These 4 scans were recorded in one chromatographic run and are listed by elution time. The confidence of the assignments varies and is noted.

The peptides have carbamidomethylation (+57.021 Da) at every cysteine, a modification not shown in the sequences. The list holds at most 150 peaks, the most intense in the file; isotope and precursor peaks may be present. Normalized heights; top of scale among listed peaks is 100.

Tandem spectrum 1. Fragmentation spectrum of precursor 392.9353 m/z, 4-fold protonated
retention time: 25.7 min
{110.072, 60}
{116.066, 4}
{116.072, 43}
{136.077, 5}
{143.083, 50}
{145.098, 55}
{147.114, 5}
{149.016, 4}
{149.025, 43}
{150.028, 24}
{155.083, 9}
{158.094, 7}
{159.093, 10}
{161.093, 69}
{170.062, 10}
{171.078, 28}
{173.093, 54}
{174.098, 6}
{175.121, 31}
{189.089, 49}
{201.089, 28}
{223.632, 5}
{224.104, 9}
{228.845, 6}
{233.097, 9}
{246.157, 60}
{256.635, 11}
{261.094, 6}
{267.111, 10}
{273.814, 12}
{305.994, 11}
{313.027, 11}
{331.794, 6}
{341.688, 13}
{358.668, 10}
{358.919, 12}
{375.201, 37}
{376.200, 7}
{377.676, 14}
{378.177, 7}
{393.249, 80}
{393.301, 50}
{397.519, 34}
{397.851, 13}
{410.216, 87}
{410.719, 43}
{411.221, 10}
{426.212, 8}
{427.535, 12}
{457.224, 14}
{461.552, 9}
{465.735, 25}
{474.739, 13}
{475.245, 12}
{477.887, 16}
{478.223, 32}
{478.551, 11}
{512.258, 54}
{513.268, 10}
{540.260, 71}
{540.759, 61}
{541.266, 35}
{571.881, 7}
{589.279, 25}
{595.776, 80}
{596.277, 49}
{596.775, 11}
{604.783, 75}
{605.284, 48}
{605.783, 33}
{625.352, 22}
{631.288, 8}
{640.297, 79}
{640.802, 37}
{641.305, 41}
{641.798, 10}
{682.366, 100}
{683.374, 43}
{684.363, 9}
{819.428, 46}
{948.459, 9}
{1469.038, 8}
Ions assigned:
immonium H: 110.072
TA-CO internal: 145.098
TA-H2O internal: 155.083
y1-NH3: 158.094
a2: 161.093
b2-H2O: 171.078
TA internal: 173.093
TA internal iso1: 174.098
y1: 175.121
b2: 189.089
AE internal: 201.089
EM-CO internal: 233.097
y2: 246.157
y4²⁺: 256.635
EM internal: 261.094
EH internal: 267.111
y7³⁺: 273.814
y6²⁺: 341.688
y3: 375.201
y7²⁺: 410.216
y7²⁺ iso1: 410.719
y7²⁺ iso2: 411.221
y8-H2O²⁺: 465.735
y8²⁺: 474.739
y8²⁺ iso1: 475.245
y4: 512.258
y9²⁺: 540.260
y9²⁺ iso1: 540.759
y9²⁺ iso2: 541.266
y10-H2O²⁺: 595.776
y10-H2O²⁺ iso1: 596.277
y10-H2O²⁺ iso2: 596.775
y10²⁺: 604.783
y10²⁺ iso1: 605.284
y10²⁺ iso2: 605.783
y5: 625.352
y11-H2O²⁺: 631.288
y11²⁺: 640.297
y11²⁺ iso1: 640.802
y11²⁺ iso2: 641.305
y6: 682.366
y6 iso1: 683.374
y7: 819.428
y8: 948.459
Plausible peptides: {"TSTAEMEHGLHEAR": "very high, 99%"}

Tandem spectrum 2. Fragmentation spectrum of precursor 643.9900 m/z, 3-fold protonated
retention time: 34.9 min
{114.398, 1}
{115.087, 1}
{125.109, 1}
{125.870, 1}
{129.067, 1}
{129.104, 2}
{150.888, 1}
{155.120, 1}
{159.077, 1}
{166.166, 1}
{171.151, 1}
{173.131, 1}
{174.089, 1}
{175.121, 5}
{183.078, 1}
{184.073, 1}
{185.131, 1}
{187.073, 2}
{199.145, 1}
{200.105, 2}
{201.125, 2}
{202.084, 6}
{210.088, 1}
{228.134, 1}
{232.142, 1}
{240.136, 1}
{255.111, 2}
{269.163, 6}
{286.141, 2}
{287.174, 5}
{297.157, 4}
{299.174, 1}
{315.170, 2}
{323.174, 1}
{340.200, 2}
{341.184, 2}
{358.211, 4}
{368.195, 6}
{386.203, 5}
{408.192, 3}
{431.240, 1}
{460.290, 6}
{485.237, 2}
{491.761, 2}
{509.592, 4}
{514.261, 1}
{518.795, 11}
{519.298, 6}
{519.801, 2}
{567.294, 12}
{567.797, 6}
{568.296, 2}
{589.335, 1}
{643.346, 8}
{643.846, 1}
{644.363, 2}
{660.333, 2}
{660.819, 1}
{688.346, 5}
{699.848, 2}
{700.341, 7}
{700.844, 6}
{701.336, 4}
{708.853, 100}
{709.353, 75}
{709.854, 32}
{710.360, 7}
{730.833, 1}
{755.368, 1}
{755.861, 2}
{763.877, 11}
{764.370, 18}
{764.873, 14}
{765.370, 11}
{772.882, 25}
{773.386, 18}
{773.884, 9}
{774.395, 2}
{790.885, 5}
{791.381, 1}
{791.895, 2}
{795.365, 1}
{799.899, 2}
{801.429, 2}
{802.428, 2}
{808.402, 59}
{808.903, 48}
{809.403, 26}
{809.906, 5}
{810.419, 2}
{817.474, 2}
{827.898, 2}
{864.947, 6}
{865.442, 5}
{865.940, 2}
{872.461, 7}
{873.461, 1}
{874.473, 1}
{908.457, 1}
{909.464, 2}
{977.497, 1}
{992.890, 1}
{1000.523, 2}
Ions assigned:
SL-CO internal: 173.131
a3: 174.089
y1: 175.121
b3-H2O: 184.073
LA internal: 185.131
AQ internal: 200.105
SL internal: 201.125
b3: 202.084
a4: 287.174
b4-H2O: 297.157
b4: 315.170
a5: 358.211
b5-H2O: 368.195
b5: 386.203
y4: 460.290
b6: 514.261
y9²⁺: 567.294
y9²⁺ iso1: 567.797
y9²⁺ iso2: 568.296
y5: 589.335
y11²⁺: 660.333
y12-H2O²⁺: 699.848
y12-NH3²⁺: 700.341
y12-NH3²⁺ iso1: 700.844
y12²⁺: 708.853
y12²⁺ iso1: 709.353
y12²⁺ iso2: 709.854
y12²⁺ iso3: 710.360
y13-H2O²⁺: 763.877
y13-NH3²⁺: 764.370
y13-NH3²⁺ iso1: 764.873
y13-NH3²⁺ iso2: 765.370
y13²⁺: 772.882
y13²⁺ iso1: 773.386
y13²⁺ iso2: 773.884
y14-NH3²⁺: 799.899
y14²⁺: 808.402
y14²⁺ iso1: 808.903
y14²⁺ iso2: 809.403
y14²⁺ iso3: 809.906
b16²⁺: 827.898
y15²⁺: 864.947
y15²⁺ iso1: 865.442
y15²⁺ iso2: 865.940
y16²⁺: 908.457
y8: 977.497
Plausible peptides: {"GGSLAQPADRQ(+0.98)QMEALTR": "low, 55%", "GGSLAQPADRQQ(+0.98)MEALTR": "low, 45%"}
The fragments leave the site open.
Probably co-isolated: DAVQALQEAQGR (2+, m/z 643.33): b2 187.073, y2 232.142, b3 286.141, y4 431.240, b5 485.237, y6 688.346, y7 801.429, y8 872.461, y9 1000.523

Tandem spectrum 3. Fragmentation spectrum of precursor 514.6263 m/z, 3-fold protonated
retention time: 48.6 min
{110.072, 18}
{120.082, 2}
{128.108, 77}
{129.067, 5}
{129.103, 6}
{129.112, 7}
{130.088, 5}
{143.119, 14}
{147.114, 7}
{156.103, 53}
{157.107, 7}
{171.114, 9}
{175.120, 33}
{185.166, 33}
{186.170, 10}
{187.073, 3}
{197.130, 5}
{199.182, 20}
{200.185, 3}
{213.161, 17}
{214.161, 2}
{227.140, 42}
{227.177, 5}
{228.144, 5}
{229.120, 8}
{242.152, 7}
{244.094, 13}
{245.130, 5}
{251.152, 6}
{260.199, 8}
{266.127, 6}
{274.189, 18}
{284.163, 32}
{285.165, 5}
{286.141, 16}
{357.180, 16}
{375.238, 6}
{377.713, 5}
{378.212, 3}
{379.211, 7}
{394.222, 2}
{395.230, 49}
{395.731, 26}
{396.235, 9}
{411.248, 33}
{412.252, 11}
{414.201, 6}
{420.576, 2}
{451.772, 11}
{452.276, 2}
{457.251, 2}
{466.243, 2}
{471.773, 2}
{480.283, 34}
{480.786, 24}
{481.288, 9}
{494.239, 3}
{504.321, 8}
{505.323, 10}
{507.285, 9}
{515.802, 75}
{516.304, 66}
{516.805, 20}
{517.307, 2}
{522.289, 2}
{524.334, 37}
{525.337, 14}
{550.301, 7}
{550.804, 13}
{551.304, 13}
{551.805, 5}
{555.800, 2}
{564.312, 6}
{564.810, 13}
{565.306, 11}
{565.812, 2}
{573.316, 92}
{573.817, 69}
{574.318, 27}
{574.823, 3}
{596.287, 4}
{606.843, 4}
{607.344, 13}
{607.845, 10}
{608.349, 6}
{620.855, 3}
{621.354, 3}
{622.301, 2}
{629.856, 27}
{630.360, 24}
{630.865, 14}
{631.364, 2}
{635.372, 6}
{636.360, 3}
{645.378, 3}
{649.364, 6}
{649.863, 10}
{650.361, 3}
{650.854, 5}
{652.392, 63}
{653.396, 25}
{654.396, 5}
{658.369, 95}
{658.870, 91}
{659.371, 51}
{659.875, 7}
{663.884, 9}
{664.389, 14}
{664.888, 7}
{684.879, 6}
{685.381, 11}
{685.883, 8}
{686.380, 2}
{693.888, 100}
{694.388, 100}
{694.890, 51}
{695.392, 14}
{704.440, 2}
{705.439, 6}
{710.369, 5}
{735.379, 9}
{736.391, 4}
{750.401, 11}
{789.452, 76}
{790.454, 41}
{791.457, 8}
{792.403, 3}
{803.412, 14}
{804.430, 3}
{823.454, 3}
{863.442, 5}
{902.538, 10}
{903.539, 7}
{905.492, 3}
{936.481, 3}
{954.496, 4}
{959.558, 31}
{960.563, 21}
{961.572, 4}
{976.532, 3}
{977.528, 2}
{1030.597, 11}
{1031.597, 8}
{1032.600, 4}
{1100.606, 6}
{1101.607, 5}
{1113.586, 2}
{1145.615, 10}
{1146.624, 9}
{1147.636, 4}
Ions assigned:
immonium H: 110.072
a1: 128.108
AG internal: 129.067
a1 iso1: 129.112
GL-CO internal: 143.119
b1: 156.103
b1 iso1: 157.107
GL internal: 171.114
y1: 175.120
DA internal: 187.073
b2: 227.140
b2 iso1: 228.144
LD internal: 229.120
QL internal: 242.152
DAG internal: 244.094
LH internal: 251.152
HQ internal: 266.127
y2: 274.189
b3: 284.163
b3 iso1: 285.165
GLD internal: 286.141
AGLD internal: 357.180
LHQ internal: 379.211
y3-NH3: 394.222
y6²⁺: 395.230
y6²⁺ iso1: 395.731
y6²⁺ iso2: 396.235
y3: 411.248
y3 iso1: 412.252
y7²⁺: 451.772
y7²⁺ iso1: 452.276
y8-NH3²⁺: 471.773
y8²⁺: 480.283
y8²⁺ iso1: 480.786
y8²⁺ iso2: 481.288
y9-NH3²⁺: 507.285
y4: 524.334
y4 iso1: 525.337
y10-H2O²⁺: 564.312
y10²⁺: 573.316
y10²⁺ iso1: 573.817
y10²⁺ iso2: 574.318
y10²⁺ iso3: 574.823
y11-H2O²⁺: 620.855
y11-H2O²⁺ iso1: 621.354
y11²⁺: 629.856
y11²⁺ iso1: 630.360
y11²⁺ iso2: 630.865
y11²⁺ iso3: 631.364
y5-NH3: 635.372
y12-H2O²⁺: 649.364
y12-H2O²⁺ iso1: 649.863
y12-H2O²⁺ iso2: 650.361
y5: 652.392
y5 iso1: 653.396
y5 iso2: 654.396
y12²⁺: 658.369
y12²⁺ iso1: 658.870
y12²⁺ iso2: 659.371
y12²⁺ iso3: 659.875
y13-H2O²⁺: 684.879
y13-NH3²⁺: 685.381
y13-NH3²⁺ iso1: 685.883
y13-NH3²⁺ iso2: 686.380
y13²⁺: 693.888
y13²⁺ iso1: 694.388
y13²⁺ iso2: 694.890
y13²⁺ iso3: 695.392
y6: 789.452
y6 iso1: 790.454
y6 iso2: 791.457
y7: 902.538
y7 iso1: 903.539
y8: 959.558
y8 iso1: 960.563
y8 iso2: 961.572
y9: 1030.597
y9 iso1: 1031.597
y9 iso2: 1032.600
y10: 1145.615
y10 iso1: 1146.624
y10 iso2: 1147.636
Plausible peptides: {"(+42.01)-LAGLDAGLHQLHVR": "very high, 99%"}

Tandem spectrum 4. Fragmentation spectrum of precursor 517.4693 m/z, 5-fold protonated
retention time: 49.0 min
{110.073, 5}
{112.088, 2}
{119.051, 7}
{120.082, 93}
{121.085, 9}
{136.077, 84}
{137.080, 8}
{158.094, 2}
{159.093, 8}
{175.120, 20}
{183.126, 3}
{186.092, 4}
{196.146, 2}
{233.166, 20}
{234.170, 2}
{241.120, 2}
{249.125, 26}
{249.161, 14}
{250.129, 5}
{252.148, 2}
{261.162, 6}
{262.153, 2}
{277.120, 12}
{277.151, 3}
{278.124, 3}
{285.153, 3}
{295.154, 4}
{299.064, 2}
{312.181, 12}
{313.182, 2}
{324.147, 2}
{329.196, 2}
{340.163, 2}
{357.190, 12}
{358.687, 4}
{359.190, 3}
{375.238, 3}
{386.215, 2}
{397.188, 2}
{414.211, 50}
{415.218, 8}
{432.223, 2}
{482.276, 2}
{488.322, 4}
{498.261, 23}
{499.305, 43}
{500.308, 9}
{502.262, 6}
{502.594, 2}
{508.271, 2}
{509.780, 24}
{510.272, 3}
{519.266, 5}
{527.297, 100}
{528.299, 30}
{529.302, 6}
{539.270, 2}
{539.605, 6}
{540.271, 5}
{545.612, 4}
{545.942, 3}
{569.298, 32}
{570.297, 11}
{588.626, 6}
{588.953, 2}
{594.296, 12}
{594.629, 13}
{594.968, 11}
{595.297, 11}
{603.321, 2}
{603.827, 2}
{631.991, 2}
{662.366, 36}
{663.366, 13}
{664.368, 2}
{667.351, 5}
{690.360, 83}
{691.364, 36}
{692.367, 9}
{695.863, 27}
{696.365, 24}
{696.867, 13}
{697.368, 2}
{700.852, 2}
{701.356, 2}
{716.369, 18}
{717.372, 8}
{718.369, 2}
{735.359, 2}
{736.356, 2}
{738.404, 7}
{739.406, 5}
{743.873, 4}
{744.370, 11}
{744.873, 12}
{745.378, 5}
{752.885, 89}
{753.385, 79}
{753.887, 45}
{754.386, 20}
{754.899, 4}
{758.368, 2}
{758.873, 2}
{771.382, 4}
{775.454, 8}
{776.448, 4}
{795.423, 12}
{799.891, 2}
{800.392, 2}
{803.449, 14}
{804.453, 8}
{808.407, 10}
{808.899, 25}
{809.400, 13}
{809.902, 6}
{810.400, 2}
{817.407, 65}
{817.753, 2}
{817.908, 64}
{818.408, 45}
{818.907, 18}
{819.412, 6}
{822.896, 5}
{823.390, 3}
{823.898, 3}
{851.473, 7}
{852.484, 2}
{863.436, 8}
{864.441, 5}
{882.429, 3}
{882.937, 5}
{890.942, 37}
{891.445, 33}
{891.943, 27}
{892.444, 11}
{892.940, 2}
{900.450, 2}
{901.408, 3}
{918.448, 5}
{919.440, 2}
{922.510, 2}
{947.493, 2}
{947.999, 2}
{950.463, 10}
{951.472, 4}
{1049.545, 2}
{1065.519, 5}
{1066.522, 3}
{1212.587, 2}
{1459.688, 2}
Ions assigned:
immonium H: 110.073
immonium R-NH3: 112.088
immonium F: 120.082
immonium F iso1: 121.085
immonium Y: 136.077
immonium Y iso1: 137.080
y1-NH3: 158.094
immonium W: 159.093
y1: 175.120
LF-CO internal: 233.166
LF-CO internal iso1: 234.170
y3-NH3²⁺: 241.120
FE-CO internal: 249.125
FE-CO internal iso1: 250.129
LF internal: 261.162
FE internal: 277.120
FE internal iso1: 278.124
y4²⁺: 285.153
y2-NH3: 295.154
y2: 312.181
y2 iso1: 313.182
WH internal: 324.147
a3: 329.196
b3-NH3: 340.163
b3: 357.190
y5²⁺: 358.687
y5²⁺ iso1: 359.190
a4: 386.215
b4-NH3: 397.188
b4: 414.211
b4 iso1: 415.218
y6²⁺: 432.223
y3: 498.261
a5: 499.305
a5 iso1: 500.308
y12³⁺: 502.262
y12³⁺ iso1: 502.594
b5-NH3: 510.272
b5: 527.297
b5 iso1: 528.299
b5 iso2: 529.302
y4: 569.298
y4 iso1: 570.297
y14³⁺: 594.296
y14³⁺ iso1: 594.629
y14³⁺ iso2: 594.968
y14³⁺ iso3: 595.297
y9²⁺: 603.321
y9²⁺ iso1: 603.827
y15³⁺: 631.991
a6: 662.366
a6 iso1: 663.366
a6 iso2: 664.368
y10²⁺: 667.351
b6: 690.360
b6 iso1: 691.364
b6 iso2: 692.367
y11²⁺: 695.863
y11²⁺ iso1: 696.365
y11²⁺ iso2: 696.867
y11²⁺ iso3: 697.368
y5: 716.369
y5 iso1: 717.372
y5 iso2: 718.369
y12-H2O²⁺: 743.873
y12-NH3²⁺: 744.370
y12-NH3²⁺ iso1: 744.873
y12-NH3²⁺ iso2: 745.378
y12²⁺: 752.885
y12²⁺ iso1: 753.385
y12²⁺ iso2: 753.887
y12²⁺ iso3: 754.386
a7: 775.454
b7: 803.449
b7 iso1: 804.453
y13-H2O²⁺: 808.407
y13-NH3²⁺: 808.899
y13-NH3²⁺ iso1: 809.400
y13-NH3²⁺ iso2: 809.902
y13-NH3²⁺ iso3: 810.400
y13²⁺: 817.407
y13²⁺ iso1: 817.908
y13²⁺ iso2: 818.408
y13²⁺ iso3: 818.907
y6: 863.436
y6 iso1: 864.441
y14-NH3²⁺: 882.429
y14-NH3²⁺ iso1: 882.937
y14²⁺: 890.942
y14²⁺ iso1: 891.445
y14²⁺ iso2: 891.943
y14²⁺ iso3: 892.444
y15²⁺: 947.493
y15²⁺ iso1: 947.999
y7: 950.463
y7 iso1: 951.472
y8: 1049.545
Plausible peptides: {"RAEGLYLFENGQRVSFFAWHR": "very high, 99%"}

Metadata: The sample was taken from Homo sapiens. Proteins were digested with trypsin. Fragmentation type: HCD.